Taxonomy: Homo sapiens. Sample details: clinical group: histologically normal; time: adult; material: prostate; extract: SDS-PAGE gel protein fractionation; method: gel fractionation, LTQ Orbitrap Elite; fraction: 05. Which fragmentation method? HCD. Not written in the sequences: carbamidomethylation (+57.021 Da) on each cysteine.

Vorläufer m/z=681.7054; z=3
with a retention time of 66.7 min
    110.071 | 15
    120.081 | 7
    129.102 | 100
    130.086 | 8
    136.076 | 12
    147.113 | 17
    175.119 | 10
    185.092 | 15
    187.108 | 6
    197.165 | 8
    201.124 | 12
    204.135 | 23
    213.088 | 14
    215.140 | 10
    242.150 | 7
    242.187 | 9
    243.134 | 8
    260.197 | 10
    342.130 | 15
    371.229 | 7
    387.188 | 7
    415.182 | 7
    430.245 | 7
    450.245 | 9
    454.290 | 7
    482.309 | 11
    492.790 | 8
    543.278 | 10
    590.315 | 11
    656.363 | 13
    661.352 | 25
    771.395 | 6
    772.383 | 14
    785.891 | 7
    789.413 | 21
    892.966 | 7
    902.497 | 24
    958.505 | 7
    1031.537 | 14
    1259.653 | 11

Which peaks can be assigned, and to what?
  187.11 y2-17
  204.14 y2
  242.19 b2
  371.23 b3
  387.19 int DSAI
  415.18 int LEGD
  450.25 b8(2+)
  543.28 b5
  590.32 y6
  656.36 b6
  661.35 y7
  771.40 y8-18
  772.38 y8-17
  789.41 y8
  902.50 y9
  1031.54 y10
  1259.65 y12

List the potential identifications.
KLEGDLKDLELQADSAIKG, 0.99

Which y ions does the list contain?
y2, y6, y7, y8, y9, y10 and y12.

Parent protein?
Myosin-11 (MYH11, P35749), residues 1621 to 1639.

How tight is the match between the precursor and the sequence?
m/z (calc) = 681.7038; error = +2.4 ppm.